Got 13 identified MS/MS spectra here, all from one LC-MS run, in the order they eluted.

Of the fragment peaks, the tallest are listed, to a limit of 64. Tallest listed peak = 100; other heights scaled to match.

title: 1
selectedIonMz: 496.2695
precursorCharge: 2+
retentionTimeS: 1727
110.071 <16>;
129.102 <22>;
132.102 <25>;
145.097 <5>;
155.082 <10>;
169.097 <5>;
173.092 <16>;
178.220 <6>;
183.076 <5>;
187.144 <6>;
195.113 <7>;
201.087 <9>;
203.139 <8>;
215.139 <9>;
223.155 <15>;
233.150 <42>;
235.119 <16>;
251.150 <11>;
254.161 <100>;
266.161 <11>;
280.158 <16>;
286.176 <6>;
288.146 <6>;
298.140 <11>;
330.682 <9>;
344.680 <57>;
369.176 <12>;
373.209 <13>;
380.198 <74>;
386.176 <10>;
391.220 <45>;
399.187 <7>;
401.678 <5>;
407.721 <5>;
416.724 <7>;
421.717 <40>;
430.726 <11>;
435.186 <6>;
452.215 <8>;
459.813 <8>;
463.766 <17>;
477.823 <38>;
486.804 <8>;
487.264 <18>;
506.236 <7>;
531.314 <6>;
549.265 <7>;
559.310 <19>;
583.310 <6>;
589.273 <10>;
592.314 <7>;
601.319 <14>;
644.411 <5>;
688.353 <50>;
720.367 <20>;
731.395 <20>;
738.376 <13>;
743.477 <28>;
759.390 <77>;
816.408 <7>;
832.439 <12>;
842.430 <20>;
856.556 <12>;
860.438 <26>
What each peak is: 132.102 is y1 +L; 233.150 is y2 +T; 601.319 is y6; 738.376 is y7 +H; 254.161 is b2 +RP; 391.220 is b3 +H; 559.310 is b5 +PA; 280.158 is b5 2+; 688.353 is b6 +E; 344.680 is b6 2+; 759.390 is b7 +A; 380.198 is b7 2+; 860.438 is b8 +T; 430.726 is b8 2+; 215.139 is y2-H2O; 286.176 is y3-H2O; 583.310 is y6-H2O; 720.367 is y7-H2O; 373.209 is b3-H2O; 842.430 is b8-H2O; 421.717 is b8-H2O 2+; 531.314 is a5; 731.395 is a7; 832.439 is a8; 487.264 is precursor-H2O 2+; 145.097 is AT-CO internal; 155.082 is AT-H2O internal; 169.097 is PA internal; 173.092 is AT internal; 183.076 is AE-H2O internal; 201.087 is AE internal; 235.119 is PH internal; 298.140 is PAE internal; 369.176 is PAEA internal; 110.071 is Imm-H
Rank 1: RPHPAEATL, 99%
Precursor error: -0.2 ppm
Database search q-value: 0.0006
Precursor neutral mass: 990.524 Da

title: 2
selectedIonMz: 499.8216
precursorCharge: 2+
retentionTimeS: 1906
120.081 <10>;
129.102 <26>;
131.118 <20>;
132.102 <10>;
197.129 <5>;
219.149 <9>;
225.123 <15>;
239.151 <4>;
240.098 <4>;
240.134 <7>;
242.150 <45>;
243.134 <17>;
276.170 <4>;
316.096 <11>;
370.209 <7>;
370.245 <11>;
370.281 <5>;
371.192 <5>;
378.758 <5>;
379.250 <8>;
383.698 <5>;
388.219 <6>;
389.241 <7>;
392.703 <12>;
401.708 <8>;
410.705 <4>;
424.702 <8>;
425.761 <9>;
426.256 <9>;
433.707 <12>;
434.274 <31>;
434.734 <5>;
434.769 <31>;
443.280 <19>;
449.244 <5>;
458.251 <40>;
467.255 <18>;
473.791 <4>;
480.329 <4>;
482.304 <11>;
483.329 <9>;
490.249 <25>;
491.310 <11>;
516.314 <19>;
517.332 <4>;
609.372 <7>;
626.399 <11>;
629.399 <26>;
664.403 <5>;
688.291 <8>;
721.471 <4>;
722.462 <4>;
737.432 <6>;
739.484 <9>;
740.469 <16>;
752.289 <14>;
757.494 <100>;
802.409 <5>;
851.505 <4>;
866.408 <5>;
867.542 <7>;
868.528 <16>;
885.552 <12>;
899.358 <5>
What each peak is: 132.102 is y1 +L; 388.219 is y3 +QQ; 516.314 is y4 +K; 629.399 is y5 +L; 757.494 is y6 +K; 379.250 is y6 2+; 885.552 is y7 +Q; 443.280 is y7 2+; 242.150 is b2 +IQ; 370.245 is b3 +K; 483.329 is b4 +L; 739.484 is b6 +KQ; 867.542 is b7 +Q; 434.274 is b7 2+; 243.134 is y2-NH3; 370.209 is y3-H2O; 371.192 is y3-NH3; 740.469 is y6-NH3; 868.528 is y7-NH3; 434.769 is y7-NH3 2+; 225.123 is b2-NH3; 721.471 is b6-H2O; 722.462 is b6-NH3; 425.761 is b7-NH3 2+; 491.310 is precursor-NH3 2+; 370.281 is KLK internal
Rank 1: IQKLKQQL, 90%; else LQKLKQQI, 10%
The I/L forms fit the peaks equally well.
Precursor error: +0.2 ppm
Precursor neutral mass: 997.629 Da

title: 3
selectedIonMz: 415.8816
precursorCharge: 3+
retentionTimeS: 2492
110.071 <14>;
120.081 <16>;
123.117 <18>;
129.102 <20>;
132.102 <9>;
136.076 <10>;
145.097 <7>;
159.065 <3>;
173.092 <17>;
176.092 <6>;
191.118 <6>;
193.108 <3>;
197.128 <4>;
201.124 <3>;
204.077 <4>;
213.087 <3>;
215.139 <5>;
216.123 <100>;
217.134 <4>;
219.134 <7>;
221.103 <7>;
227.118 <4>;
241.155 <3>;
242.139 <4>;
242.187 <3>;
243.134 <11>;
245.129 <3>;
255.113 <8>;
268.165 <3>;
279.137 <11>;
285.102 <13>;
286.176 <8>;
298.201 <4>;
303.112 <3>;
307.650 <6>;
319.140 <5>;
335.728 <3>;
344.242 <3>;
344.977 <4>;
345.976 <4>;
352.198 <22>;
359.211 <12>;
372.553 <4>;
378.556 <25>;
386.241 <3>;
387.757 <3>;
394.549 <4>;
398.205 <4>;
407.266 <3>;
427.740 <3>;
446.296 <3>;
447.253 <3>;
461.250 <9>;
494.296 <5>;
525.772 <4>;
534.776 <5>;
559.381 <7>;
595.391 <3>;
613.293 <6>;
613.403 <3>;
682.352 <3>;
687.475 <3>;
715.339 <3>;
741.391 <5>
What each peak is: 132.102 is y1 +L; 398.205 is y3 +HE; 613.293 is y5 +SQ; 741.391 is y6 +K; 427.740 is y7 2+ +I; 243.134 is y2-H2O; 394.549 is precursor-CH4SO 3+; 110.071 is Imm-H; 120.081 is Imm-F
Rank 1: M[Oxidation]PFIKSQHEL, 90%
Precursor error: +0.5 ppm
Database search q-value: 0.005
Precursor neutral mass: 1244.623 Da

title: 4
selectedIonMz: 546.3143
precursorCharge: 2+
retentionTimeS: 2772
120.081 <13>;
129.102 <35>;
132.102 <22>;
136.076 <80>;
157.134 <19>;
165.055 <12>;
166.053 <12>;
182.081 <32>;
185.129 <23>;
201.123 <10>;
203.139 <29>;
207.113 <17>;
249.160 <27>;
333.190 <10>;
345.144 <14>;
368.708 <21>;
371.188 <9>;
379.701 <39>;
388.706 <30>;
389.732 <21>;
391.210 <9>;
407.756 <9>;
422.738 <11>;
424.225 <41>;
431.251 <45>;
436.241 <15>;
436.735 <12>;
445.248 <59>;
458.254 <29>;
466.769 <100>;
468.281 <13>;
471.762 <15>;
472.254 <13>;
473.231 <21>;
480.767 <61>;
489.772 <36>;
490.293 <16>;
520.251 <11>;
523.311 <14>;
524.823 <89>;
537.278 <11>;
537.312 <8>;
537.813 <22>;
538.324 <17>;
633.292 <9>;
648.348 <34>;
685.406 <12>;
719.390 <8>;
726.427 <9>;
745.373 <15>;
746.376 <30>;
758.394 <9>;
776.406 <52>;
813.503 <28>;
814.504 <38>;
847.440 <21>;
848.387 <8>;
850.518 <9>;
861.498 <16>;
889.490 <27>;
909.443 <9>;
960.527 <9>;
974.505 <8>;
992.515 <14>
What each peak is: 132.102 is y1 +L; 203.139 is y2 +A; 391.210 is b3 +SFR; 520.251 is b4 +E; 648.348 is b5 +K; 776.406 is b6 +Q; 388.706 is b6 2+; 889.490 is b7 +L; 445.248 is b7 2+; 960.527 is b8 +A; 480.767 is b8 2+; 185.129 is y2-H2O; 758.394 is b6-H2O; 379.701 is b6-H2O 2+; 436.241 is b7-H2O 2+; 436.735 is b7-NH3 2+; 471.762 is b8-H2O 2+; 472.254 is b8-NH3 2+; 207.113 is a2; 861.498 is a7; 537.312 is precursor-H2O 2+; 120.081 is Imm-F
Rank 1: SFREKQLAL, 99%
Precursor error: +0.5 ppm
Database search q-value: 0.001
Precursor neutral mass: 1090.614 Da

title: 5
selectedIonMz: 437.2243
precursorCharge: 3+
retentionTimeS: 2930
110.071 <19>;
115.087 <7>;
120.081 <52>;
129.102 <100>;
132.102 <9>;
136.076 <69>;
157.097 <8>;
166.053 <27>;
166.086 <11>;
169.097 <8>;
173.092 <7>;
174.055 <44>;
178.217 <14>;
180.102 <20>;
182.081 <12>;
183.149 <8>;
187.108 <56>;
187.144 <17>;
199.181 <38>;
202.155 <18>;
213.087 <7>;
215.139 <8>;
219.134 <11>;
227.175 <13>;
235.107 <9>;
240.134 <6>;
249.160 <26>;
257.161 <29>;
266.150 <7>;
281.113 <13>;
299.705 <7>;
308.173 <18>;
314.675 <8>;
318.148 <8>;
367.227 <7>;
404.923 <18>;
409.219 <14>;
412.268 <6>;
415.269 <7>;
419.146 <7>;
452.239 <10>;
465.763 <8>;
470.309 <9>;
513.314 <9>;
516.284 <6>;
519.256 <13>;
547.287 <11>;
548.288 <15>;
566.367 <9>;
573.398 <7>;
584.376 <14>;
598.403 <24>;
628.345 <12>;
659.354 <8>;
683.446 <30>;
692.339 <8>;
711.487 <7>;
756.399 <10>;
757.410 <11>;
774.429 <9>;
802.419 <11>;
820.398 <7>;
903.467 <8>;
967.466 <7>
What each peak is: 166.053 is y1 +M[Oxidation]; 692.339 is y6; 820.398 is y8 +GA; 967.466 is y9 +F; 548.288 is y10 2+ +K; 547.287 is b5; 215.139 is y2-CH4SO; 513.314 is y5-CH4SO; 628.345 is y6-CH4SO; 756.399 is y8-CH4SO; 903.467 is y9-CH4SO; 516.284 is y10-CH4SO 2+; 187.108 is a2; 120.081 is Imm-F
Rank 1: DVKFGADARALM[Oxidation], 99%
Precursor error: +1.1 ppm
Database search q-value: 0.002
Precursor neutral mass: 1308.651 Da

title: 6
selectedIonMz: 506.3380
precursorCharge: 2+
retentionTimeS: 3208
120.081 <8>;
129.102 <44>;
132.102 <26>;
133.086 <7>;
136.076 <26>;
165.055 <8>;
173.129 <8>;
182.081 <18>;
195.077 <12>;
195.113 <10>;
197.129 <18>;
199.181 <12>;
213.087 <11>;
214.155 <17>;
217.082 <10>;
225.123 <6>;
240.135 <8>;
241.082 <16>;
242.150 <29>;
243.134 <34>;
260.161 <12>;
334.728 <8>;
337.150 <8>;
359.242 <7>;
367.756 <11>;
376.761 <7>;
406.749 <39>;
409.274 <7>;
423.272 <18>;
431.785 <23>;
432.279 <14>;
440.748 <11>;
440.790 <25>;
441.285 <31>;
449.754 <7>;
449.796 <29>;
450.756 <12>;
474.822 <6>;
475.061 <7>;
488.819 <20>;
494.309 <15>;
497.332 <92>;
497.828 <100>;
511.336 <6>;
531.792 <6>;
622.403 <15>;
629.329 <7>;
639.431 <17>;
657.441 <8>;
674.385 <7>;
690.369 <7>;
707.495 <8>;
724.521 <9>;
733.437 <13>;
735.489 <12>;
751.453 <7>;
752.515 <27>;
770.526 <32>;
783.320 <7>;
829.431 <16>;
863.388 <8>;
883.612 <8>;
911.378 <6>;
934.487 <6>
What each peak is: 132.102 is y1 +L; 260.161 is y2 +Q; 657.441 is y5 +RKI; 770.526 is y6 +L; 883.612 is y7 +L; 242.150 is b2 +QL; 511.336 is b4 +LR; 639.431 is b5 +K; 752.515 is b6 +I; 376.761 is b6 2+; 440.790 is b7 2+ +Q; 243.134 is y2-NH3; 225.123 is b2-NH3; 494.309 is b4-NH3; 622.403 is b5-NH3; 735.489 is b6-NH3; 367.756 is b6-H2O 2+; 431.785 is b7-H2O 2+; 432.279 is b7-NH3 2+; 214.155 is a2; 724.521 is a6; 497.332 is precursor-H2O 2+; 497.828 is precursor-NH3 2+
Rank 1: QLLRKIQL, 99%
Precursor error: +1.4 ppm
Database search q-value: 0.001
Precursor neutral mass: 1010.661 Da

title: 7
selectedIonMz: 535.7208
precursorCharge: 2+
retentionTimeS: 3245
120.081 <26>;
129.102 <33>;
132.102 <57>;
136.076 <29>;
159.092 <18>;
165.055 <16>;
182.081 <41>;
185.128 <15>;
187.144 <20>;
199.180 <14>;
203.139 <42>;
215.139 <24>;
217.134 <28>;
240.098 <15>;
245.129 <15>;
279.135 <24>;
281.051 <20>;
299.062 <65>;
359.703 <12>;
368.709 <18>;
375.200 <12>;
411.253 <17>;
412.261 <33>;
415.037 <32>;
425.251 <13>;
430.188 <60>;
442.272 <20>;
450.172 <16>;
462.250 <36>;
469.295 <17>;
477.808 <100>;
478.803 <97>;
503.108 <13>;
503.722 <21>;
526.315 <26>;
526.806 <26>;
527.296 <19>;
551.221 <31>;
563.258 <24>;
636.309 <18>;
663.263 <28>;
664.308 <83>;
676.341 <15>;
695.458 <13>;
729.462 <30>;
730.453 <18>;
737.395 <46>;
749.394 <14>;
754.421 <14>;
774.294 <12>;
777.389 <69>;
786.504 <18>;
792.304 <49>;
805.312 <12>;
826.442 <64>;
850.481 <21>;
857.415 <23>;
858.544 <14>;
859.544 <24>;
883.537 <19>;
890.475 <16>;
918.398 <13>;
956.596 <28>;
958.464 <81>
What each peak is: 132.102 is y1 +L; 279.135 is y2 +M[Oxidation]; 245.129 is b2 +FP; 663.263 is b6; 792.304 is b7 +E; 215.139 is y2-CH4SO; 774.294 is b7-H2O; 217.134 is a2; 503.722 is precursor-CH4SO 2+; 120.081 is Imm-F
Rank 1: FPESSDEM[Oxidation]L, 90%
Precursor error: -0.3 ppm
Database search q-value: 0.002
Precursor neutral mass: 1069.427 Da

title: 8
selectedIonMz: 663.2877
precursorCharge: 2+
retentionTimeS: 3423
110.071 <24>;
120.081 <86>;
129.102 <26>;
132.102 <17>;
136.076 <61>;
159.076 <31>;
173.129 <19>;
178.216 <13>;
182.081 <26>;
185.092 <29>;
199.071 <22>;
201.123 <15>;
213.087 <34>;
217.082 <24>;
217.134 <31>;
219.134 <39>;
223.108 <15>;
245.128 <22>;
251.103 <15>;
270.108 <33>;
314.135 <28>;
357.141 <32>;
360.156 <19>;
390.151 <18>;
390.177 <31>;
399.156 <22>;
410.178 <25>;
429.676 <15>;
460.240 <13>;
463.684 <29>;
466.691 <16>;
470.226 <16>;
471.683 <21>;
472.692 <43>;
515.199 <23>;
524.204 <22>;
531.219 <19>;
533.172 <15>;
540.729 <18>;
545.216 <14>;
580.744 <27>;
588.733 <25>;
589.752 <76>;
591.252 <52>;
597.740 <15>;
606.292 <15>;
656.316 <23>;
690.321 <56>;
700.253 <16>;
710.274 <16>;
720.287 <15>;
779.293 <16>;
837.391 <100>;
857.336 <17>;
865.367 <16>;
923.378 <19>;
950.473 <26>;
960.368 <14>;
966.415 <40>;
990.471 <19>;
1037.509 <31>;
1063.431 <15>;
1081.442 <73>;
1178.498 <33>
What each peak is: 132.102 is y1 +L; 219.134 is y2 +S; 606.292 is y5 +HSY; 865.367 is y8 +GSD; 966.415 is y9 +T; 1081.442 is y10 +D; 1178.498 is y11 +P; 589.752 is y11 2+; 245.128 is b2 +FP; 360.156 is b3 +D; 720.287 is b7; 857.336 is b8 +H; 472.692 is b9 2+ +S; 597.740 is b11 2+ +YS; 201.123 is y2-H2O; 1063.431 is y10-H2O; 580.744 is y11-H2O 2+; 463.684 is b9-H2O 2+; 545.216 is b10-H2O 2+; 588.733 is b11-H2O 2+; 217.134 is a2; 159.076 is TG internal; 185.092 is PD-CO internal; 199.071 is DT-H2O internal; 213.087 is PD internal; 217.082 is DT internal; 223.108 is SY-CO internal; 251.103 is SY internal; 314.135 is PDT internal; 110.071 is Imm-H; 120.081 is Imm-F; 136.076 is Imm-Y
Rank 1: FPDTGSDHSYSL, 99%
Precursor error: +2.8 ppm
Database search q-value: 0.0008
Precursor neutral mass: 1324.561 Da

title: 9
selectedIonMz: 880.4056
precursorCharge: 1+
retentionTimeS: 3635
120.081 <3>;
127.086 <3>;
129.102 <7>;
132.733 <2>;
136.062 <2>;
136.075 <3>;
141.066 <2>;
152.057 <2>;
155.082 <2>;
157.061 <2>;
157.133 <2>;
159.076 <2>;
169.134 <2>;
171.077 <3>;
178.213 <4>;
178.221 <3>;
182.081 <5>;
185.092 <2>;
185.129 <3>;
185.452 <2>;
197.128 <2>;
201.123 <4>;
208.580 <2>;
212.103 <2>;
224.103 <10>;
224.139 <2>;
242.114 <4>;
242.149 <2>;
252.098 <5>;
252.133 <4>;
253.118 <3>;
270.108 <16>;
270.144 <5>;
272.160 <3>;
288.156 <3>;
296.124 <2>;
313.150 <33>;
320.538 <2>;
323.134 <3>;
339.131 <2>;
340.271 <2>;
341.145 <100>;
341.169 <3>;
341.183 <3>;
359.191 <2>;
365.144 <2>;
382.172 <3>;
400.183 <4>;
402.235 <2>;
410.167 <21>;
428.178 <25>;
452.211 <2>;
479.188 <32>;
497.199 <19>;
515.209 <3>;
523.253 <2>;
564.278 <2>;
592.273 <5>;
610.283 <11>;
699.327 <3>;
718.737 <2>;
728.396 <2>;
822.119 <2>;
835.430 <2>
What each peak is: 182.081 is y1 +Y; 253.118 is y2 +A; 270.108 is b3 +[Gln->pyro-Glu]-QSA; 341.145 is b4 +A; 428.178 is b5 +S; 515.209 is b6 +S; 699.327 is b8 +LA; 323.134 is b4-H2O; 410.167 is b5-H2O; 497.199 is b6-H2O; 610.283 is b7-H2O; 171.077 is a2; 242.114 is a3; 313.150 is a4; 400.183 is a5; 141.066 is SA-H2O internal; 157.133 is LA-CO internal; 159.076 is SA internal; 185.129 is LA internal; 201.123 is SL internal; 270.144 is SSL-H2O internal; 272.160 is SLA internal; 288.156 is SSL internal; 359.191 is ASSL internal; 136.075 is Imm-Y
Rank 1: [Gln->pyro-Glu]-QSAASSLAY, 99%
Precursor error: +1.0 ppm
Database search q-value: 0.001
Precursor neutral mass: 879.398 Da

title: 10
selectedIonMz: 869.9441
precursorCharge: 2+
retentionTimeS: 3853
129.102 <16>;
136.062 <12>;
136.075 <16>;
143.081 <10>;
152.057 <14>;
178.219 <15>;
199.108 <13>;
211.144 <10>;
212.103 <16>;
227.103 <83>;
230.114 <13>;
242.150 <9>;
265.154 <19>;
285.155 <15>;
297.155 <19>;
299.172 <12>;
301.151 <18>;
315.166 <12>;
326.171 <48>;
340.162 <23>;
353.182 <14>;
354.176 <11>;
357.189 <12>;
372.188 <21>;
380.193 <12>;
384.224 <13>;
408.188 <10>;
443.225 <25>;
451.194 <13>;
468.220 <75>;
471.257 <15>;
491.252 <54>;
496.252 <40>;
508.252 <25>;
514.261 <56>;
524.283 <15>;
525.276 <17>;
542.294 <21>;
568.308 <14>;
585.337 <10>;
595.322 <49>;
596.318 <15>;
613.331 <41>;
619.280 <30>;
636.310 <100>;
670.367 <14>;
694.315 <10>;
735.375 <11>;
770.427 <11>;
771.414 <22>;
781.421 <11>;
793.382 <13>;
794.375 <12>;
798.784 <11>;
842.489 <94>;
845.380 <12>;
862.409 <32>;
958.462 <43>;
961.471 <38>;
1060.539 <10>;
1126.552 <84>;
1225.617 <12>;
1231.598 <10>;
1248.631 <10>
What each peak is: 265.154 is y2 +VF; 491.252 is y4 +PE; 958.462 is y8; 1126.552 is y10 +PA; 1225.617 is y11 +V; 143.081 is b2 +AA; 315.166 is b4 +AT; 443.225 is b5 +Q; 514.261 is b6 +A; 613.331 is b7 +V; 781.421 is b9 +PA; 1248.631 is b13; 297.155 is b4-H2O; 496.252 is b6-H2O; 595.322 is b7-H2O; 1231.598 is b13-NH3; 585.337 is a7; 299.172 is QAV internal; 301.151 is ATQ internal; 326.171 is PEV internal; 340.162 is PNQ internal; 354.176 is QQP internal; 372.188 is AATQ internal; 380.193 is PAPN internal; 468.220 is PNQQ internal; 508.252 is PAPNQ internal; 636.310 is PAPNQQ internal; 694.315 is PNQQPE internal
Rank 1: AAATQAVPAPNQQPEVF, 99%
Precursor error: +2.9 ppm
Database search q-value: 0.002
Precursor neutral mass: 1737.874 Da

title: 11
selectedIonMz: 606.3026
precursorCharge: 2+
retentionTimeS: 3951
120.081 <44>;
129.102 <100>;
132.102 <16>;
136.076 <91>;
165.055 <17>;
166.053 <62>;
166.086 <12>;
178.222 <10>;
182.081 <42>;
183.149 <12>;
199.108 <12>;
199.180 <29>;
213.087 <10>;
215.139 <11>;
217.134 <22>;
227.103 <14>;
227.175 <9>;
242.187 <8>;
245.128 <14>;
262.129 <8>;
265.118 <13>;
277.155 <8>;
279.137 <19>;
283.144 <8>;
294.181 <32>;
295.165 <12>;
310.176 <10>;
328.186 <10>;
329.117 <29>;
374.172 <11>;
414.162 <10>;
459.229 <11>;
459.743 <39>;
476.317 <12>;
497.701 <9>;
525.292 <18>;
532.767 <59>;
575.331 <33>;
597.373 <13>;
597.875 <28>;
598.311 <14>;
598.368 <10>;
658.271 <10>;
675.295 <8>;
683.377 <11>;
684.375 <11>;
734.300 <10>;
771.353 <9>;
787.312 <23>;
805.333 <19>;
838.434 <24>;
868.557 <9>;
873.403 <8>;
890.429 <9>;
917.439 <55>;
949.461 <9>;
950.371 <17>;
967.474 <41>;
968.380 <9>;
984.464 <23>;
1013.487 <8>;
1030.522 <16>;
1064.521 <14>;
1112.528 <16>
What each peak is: 166.086 is y1 +F; 294.181 is y2 +K; 838.434 is y8; 967.474 is y9 +E; 1064.521 is y10 +P; 532.767 is y10 2+; 245.128 is b2 +FP; 374.172 is b3 +E; 734.300 is b7; 805.333 is b8 +A; 277.155 is y2-NH3; 949.461 is y9-H2O; 217.134 is a2; 120.081 is Imm-F
Rank 1: FPESASDAIKF, 99%
Precursor error: +3.0 ppm
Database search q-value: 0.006
Precursor neutral mass: 1210.591 Da

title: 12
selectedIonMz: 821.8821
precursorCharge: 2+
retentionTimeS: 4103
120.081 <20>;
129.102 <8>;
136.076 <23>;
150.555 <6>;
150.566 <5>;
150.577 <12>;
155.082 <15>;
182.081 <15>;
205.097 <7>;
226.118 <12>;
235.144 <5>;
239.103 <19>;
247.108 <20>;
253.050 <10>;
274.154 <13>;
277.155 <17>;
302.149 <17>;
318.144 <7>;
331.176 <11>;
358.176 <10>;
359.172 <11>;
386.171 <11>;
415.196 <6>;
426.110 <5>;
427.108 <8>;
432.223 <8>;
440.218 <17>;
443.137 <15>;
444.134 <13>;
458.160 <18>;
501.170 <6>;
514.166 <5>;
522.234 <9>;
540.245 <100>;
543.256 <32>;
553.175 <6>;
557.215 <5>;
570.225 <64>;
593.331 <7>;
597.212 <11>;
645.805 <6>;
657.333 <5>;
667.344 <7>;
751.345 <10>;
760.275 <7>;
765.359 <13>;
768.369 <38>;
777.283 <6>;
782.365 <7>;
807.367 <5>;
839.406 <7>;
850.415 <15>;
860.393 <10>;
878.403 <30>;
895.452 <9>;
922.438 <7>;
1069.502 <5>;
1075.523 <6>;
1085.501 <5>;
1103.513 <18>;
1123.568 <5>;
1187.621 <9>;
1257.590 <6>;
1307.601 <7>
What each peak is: 182.081 is y1 +Y; 239.103 is y2 +G; 386.171 is y3 +F; 540.245 is y5 +PG; 765.359 is y7 +PQ; 1307.601 is y12; 878.403 is b8; 1103.513 is b10 +PQ; 1257.590 is b12 +PG; 247.108 is b2-H2O; 318.144 is b3-H2O; 415.196 is b4-H2O; 860.393 is b8-H2O; 1085.501 is b10-H2O; 1075.523 is a10; 302.149 is PGF internal; 358.176 is PPY internal; 359.172 is PGFG internal; 543.256 is PPYGQ internal; 120.081 is Imm-F; 136.076 is Imm-Y
Rank 1: YTAPPYGQPQPGFGY, 90%
Precursor error: +2.0 ppm
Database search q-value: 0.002
Precursor neutral mass: 1641.750 Da

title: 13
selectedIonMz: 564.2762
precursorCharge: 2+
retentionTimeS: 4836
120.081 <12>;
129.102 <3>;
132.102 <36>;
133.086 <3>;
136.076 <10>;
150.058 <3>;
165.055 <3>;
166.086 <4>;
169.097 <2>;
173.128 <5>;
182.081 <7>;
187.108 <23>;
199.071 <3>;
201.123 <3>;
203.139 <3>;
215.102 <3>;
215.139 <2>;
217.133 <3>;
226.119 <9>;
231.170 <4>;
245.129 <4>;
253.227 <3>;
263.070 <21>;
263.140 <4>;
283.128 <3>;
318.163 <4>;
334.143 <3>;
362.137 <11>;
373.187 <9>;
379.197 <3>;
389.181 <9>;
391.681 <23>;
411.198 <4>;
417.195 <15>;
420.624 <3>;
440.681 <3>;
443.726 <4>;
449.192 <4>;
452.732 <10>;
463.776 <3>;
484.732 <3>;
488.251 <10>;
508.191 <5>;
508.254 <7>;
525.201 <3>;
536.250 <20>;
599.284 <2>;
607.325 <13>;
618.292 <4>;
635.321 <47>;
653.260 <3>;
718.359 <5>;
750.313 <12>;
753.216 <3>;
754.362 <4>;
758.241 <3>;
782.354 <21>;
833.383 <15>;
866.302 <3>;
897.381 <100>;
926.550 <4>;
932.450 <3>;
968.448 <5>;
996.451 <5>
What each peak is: 132.102 is y1 +L; 231.170 is y2 +V; 245.129 is b2 +FP; 373.187 is b3 +Q; 536.250 is b4 +Y; 635.321 is b5 +V; 782.354 is b6 +M[Oxidation]; 897.381 is b7 +D; 996.451 is b8 +V; 618.292 is b5-NH3; 718.359 is b6-CH4SO; 833.383 is b7-CH4SO; 932.450 is b8-CH4SO; 217.133 is a2; 508.254 is a4; 607.325 is a5; 754.362 is a6; 187.108 is DV-CO internal; 215.102 is DV internal; 226.119 is PQ internal; 263.070 is M[Oxidation]D internal; 263.140 is YV internal; 362.137 is VM[Oxidation]D internal; 389.181 is PQY internal; 488.251 is PQYV internal; 525.201 is YVM[Oxidation]D internal; 750.313 is PQYVM[Oxidation]D internal; 120.081 is Imm-F; 136.076 is Imm-Y
Rank 1: FPQYVM[Oxidation]DVL, 90%; else PFQYVM[Oxidation]DVL, 5%
These differ by one swap of neighbours.
Precursor error: +0.9 ppm
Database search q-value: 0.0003
Precursor neutral mass: 1126.538 Da

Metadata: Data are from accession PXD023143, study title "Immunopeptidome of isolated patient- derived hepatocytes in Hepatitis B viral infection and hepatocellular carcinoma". Taxon: Homo sapiens. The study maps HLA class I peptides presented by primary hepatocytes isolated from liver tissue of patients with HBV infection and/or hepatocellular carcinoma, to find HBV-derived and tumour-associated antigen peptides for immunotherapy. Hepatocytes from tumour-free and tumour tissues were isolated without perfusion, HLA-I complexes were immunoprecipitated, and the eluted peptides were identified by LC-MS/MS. These are peptides measured without any protease digest. Instrument: Orbitrap Fusion Lumos (fragmentation by HCD).